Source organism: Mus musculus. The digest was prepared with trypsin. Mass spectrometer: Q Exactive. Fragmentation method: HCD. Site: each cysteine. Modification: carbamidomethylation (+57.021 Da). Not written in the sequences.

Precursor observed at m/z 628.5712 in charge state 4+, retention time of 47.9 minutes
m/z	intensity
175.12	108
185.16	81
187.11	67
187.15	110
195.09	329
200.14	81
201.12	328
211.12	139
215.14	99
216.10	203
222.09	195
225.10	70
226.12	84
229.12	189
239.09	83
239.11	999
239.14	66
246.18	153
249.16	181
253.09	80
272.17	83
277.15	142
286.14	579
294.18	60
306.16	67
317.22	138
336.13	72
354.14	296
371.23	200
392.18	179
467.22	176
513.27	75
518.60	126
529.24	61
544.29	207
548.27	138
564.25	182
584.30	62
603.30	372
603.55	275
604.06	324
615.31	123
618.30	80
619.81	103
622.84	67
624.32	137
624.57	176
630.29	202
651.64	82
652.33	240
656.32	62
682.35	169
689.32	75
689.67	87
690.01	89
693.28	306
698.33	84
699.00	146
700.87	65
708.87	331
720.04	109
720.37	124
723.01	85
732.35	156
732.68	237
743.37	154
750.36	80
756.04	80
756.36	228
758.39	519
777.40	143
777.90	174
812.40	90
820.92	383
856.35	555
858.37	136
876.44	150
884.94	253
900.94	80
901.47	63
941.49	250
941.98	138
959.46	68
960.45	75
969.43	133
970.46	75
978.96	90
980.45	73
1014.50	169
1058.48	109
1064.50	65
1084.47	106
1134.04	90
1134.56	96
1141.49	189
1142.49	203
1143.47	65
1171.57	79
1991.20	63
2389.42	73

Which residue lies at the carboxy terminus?
Lysine, K.

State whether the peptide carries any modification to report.
No modification to report.

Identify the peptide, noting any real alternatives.
THDLYIQSHISENREEIEAVK (very strong, 99%)

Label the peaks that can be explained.
y2 +VK 246.18, y3 +A 317.22, y9^2 544.29, y11^2 +SE 652.33, y12^2 +I 708.87, y13^2 +H 777.40, y13^3 518.60, y14^2 +S 820.92, y15^2 +Q 884.94, y16^2 +I 941.49, y17^3 +Y 682.35, y18^3 +L 720.04, y19^3 +D 758.39, y20^4 +H 603.30, b2 +TH 239.11, b3 +D 354.14, b4 +L 467.22, b5 +Y 630.29, b6 +I 743.37, b9^2 +QSH 548.27, b16^3 651.64, b18^3 +IE 732.35, b19^3 +A 756.04, y14-NH3^2 812.40, y15-NH3^2 876.44, y17-NH3^2 1014.50, b3-H2O 336.13, a2 211.12, precursor-NH3^4 624.32, int(DLY) 392.18, int(HDLY) 529.24, y20^4 isotope 603.55, precursor-NH3^4 isotope 624.57, b18^3 isotope 732.68, y13^2 isotope 777.90
Likely interfering peptide: LGDLYEEEMR, 2+, precursor 627.79. Ions: y1 175.12, b3 286.14, y2 306.16, y4 564.25, y5 693.28, y6 856.35, y7 969.43, y8 1084.47, y9 1141.49